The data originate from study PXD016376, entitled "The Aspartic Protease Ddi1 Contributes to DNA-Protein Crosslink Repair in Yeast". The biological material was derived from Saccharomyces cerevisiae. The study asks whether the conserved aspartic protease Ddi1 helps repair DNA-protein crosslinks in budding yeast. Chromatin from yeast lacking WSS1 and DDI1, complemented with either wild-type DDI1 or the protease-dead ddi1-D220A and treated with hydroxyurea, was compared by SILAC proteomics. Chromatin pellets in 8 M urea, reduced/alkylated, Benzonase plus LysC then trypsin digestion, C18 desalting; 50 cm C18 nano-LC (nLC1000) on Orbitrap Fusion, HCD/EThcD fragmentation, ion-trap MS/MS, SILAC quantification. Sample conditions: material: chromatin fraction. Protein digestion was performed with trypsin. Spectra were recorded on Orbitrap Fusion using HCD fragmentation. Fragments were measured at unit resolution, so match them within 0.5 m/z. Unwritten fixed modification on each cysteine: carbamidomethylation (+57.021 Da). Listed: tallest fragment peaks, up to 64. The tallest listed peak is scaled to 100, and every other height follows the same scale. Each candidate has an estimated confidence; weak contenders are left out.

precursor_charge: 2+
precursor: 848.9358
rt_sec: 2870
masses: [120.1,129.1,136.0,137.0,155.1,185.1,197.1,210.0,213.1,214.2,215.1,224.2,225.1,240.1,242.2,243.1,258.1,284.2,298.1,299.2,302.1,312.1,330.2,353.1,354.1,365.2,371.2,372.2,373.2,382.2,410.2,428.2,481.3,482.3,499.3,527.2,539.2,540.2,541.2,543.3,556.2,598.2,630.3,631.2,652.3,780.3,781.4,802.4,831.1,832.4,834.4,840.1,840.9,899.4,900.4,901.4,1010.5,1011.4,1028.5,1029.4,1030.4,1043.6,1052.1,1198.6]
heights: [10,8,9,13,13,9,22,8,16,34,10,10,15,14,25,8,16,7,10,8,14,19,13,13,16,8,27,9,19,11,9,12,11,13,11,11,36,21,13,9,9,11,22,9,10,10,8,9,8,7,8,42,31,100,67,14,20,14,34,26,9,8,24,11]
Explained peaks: y1 +K(+8.01) 155.1, y2 +F 302.1, y3 +A 373.2, y5 +GI 543.3, y6 +S 630.3, y8 +GD 802.4, y9 +P 899.4, y10 +E 1028.5, y12 +GI 1198.6, b2 +QL 242.2, b3 +E 371.2, b4 +Q 499.3, b5 +G 556.2, y1-H2O 137.0, y2-H2O 284.2, y10-H2O 1010.5, b2-H2O 224.2, b2-NH3 225.1, b3-H2O 353.1, b3-NH3 354.1, b4-H2O 481.3, b4-NH3 482.3, b5-NH3 539.2, b6-NH3 652.3, b7-H2O 780.3, a2 214.2, p-H2O++ 840.1, immonium F 120.1, b3 isotope 372.2, y6 isotope 631.2, y9 isotope 900.4, y10 isotope 1029.4
Rank 1: QLEQGIEPGDSGIAFK(+8.01)
ID confidence: very high
Precursor mass error: +0.7 ppm; Bond coverage: 12 of 15; Protein match: ATP-dependent permease PDR12 (PDR12, Q02785); Residues: 102-117; Taxon: Saccharomyces cerevisiae; Neutral mass: 1695.857 Da; Order taken from the database: Q1-L2, G9-D10, G12-I13